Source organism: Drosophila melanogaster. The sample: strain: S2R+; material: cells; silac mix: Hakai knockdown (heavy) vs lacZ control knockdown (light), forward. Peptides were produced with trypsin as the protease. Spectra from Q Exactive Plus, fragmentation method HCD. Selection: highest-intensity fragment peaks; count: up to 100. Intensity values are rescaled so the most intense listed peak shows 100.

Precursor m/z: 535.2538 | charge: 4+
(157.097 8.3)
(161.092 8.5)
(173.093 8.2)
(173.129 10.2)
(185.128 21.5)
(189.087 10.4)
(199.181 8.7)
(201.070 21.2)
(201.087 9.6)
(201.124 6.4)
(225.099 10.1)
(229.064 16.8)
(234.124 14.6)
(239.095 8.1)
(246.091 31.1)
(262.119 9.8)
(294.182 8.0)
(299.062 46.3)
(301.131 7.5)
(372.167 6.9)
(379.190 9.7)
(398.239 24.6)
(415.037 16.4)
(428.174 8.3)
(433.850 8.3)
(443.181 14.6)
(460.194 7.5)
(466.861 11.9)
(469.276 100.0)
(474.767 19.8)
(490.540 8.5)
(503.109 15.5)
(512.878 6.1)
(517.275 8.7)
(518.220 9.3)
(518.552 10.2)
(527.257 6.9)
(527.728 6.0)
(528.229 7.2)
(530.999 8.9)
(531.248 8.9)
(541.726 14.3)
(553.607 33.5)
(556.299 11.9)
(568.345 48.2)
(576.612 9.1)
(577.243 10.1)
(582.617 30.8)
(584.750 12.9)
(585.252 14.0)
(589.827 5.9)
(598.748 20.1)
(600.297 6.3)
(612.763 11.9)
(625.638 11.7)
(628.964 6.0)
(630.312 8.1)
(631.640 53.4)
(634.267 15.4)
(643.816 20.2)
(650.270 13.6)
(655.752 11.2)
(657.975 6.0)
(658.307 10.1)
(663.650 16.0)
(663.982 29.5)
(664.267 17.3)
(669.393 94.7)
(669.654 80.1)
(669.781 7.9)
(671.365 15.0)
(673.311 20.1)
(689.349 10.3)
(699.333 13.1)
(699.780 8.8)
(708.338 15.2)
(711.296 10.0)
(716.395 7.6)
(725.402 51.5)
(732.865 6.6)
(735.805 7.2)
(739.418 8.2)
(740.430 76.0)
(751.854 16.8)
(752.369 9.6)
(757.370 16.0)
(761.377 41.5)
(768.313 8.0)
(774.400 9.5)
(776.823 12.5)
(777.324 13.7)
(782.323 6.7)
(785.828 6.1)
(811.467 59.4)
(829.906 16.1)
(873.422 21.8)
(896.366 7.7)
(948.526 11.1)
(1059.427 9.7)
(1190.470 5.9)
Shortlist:
- MNFSHGSHEYHAATVANVR(+10.01) (secure)
PTMs: a heavy SILAC label on R19; Chemical formula: C85[13C]6H134N26[15N]4O28S; Monoisotopic mass: 2136.9787 Da; Share of listed intensity explained: 59%; Backbone bonds with an ion: 16 of 18; Order taken from the database: H8-E9, N17-V18
Ion assignments:
ion	m/z
y1 +R(+10.01)	185.128
y3 +NV	398.239
y4 +A	469.276
y5 +V	568.345
y6 +T	669.393
y7 +A	740.430
y8 +A	811.467
y9 +H	948.526
y9 2+	474.767
y10 2+ +Y	556.299
y12 2+ +HE	689.349
y13 2+ +S	732.865
y14 2+ +G	761.377
y15 2+ +H	829.906
y15 3+	553.607
y16 2+ +S	873.422
y16 3+	582.617
y17 3+ +F	631.640
y18 3+ +N	669.654
b2 +MN	246.091
b10	1190.470
b11 2+ +H	664.267
b11 3+	443.181
b12 2+ +A	699.780
b12 3+	466.861
b13 3+ +A	490.540
b14 2+ +T	785.828
y14-H2O 2+	752.369
b2-NH3	229.064
b11-NH3 2+	655.752
b14-H2O 2+	776.823
precursor-NH3 4+	530.999
internal AT	173.093
internal TV-CO	173.129
internal TV	201.124
internal SH	225.099
internal NF-CO	234.124
internal NF	262.119
internal YH	301.131
internal FSH	372.167
precursor-NH3 4+ isotope	531.248
b14-H2O 2+ isotope	777.324